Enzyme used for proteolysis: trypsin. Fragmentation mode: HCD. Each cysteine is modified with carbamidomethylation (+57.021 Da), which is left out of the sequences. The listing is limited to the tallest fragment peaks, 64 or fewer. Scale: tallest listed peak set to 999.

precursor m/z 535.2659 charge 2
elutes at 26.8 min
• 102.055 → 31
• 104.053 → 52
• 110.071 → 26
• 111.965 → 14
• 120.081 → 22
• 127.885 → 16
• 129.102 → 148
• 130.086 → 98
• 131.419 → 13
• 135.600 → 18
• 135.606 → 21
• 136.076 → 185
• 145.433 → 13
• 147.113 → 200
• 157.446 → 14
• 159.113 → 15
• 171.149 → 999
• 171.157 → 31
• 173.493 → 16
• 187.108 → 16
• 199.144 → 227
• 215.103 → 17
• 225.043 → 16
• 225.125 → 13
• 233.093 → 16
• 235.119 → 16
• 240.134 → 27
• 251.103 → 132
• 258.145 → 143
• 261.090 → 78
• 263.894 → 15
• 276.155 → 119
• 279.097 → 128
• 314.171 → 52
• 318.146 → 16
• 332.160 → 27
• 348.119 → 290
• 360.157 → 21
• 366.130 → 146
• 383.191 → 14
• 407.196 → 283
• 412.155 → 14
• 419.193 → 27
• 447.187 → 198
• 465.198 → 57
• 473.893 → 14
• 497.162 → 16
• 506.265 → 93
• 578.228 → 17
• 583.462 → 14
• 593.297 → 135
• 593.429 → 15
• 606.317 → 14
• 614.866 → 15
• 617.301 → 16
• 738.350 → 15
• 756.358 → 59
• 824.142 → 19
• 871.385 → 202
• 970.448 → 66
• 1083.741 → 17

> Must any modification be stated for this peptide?
Modifications to report: none.

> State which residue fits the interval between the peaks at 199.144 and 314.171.
For a gap of 115.027, the match is aspartate (D), with residue mass 115.027.

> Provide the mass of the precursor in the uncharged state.
Applying (m/z − 1.00728) × 2 yields 1068.517 Da.

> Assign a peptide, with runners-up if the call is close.
VVDYSVMEK (secure)

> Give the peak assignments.
102.06 [imm(E)], 104.05 [imm(M)], 129.10 [y1-H2O], 130.09 [y1-NH3], 136.08 [imm(Y)], 147.11 [y1], 159.11 [SV-CO internal], 171.15 [a2], 187.11 [SV internal], 199.14 [b2], 215.10 [VD internal], 233.09 [YS-H2O internal], 251.10 [YS internal], 258.15 [y2-H2O], 261.09 [ME internal], 276.16 [y2], 279.10 [DY internal], 314.17 [b3], 318.15 [SVM internal], 348.12 [DYS-H2O internal], 360.16 [VME internal], 366.13 [DYS internal], 407.20 [y3], 465.20 [VDYS internal], 506.27 [y4], 593.30 [y5], 738.35 [y6-H2O], 756.36 [y6], 871.39 [y7], 970.45 [y8]

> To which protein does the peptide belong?
Baculoviral IAP repeat-containing protein 1a (Naip1, Q9QWK5), residues 928 to 936.

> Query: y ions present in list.
y1, y2, y3, y4, y5, y6, y7 and y8.